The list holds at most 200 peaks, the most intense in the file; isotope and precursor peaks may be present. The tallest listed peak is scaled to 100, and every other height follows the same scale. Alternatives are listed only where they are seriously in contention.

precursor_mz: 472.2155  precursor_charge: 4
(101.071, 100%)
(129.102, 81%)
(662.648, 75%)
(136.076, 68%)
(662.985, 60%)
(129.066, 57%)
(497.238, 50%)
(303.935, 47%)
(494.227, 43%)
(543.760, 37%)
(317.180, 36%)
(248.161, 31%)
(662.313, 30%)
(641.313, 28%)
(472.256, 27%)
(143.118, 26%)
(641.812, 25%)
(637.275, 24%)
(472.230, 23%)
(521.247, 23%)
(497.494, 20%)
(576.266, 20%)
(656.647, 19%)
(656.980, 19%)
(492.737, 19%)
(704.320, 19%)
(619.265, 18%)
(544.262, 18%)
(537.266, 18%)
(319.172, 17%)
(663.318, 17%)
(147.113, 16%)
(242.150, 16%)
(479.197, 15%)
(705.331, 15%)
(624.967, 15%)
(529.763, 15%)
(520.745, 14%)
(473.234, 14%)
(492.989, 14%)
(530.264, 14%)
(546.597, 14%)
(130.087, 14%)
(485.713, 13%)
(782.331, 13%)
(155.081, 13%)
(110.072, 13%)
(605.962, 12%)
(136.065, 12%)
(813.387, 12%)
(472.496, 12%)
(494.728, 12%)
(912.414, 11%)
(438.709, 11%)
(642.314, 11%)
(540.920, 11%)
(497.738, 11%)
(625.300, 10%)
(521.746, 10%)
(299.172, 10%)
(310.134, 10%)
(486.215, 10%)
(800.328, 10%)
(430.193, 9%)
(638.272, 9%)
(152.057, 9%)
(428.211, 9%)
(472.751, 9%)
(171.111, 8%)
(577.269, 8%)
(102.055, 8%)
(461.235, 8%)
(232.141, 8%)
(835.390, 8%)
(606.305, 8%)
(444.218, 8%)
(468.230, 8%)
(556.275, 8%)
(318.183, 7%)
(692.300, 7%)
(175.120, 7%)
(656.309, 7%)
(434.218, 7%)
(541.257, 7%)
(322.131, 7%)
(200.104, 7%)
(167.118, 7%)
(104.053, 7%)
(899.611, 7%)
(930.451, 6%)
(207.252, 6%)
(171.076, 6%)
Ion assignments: 175.120 = y1, 232.141 = y2, 319.172 = y3, 479.197 = y4, 637.275 = y6, 800.328 = y7, 430.193 = b8++, 494.227 = b9++, 543.760 = b10++, 704.320 = b13++, 619.265 = y6-H2O, 310.134 = y6-H2O++, 782.331 = y7-H2O, 485.713 = b9-NH3++, 101.071 = immonium Q, 102.055 = immonium E, 136.076 = immonium Y, 486.215 = b9-NH3++ 13C, 494.728 = b9++ 13C, 544.262 = b10++ 13C
Candidate peptides:
1. KGGC[+57.0215]NRGEQVYGTC[+57.0215]SGR - 99%
Monoisotopic mass: 1884.8319 Da; Precursor error: +0.5 ppm; Bonds covered: 8 of 16; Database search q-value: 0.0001; Observed mass: 1884.833 Da; Order taken from the database: K1-E8, G12-T13

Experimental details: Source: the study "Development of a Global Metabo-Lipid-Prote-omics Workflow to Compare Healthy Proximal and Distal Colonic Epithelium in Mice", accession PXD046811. The sample analysed here came from Mus musculus. Conditions of this sample: genotype: wild type; health: healthy. Digestion of the proteins employed trypsin. Fragmentation: HCD; instrument: Q Exactive HF-X.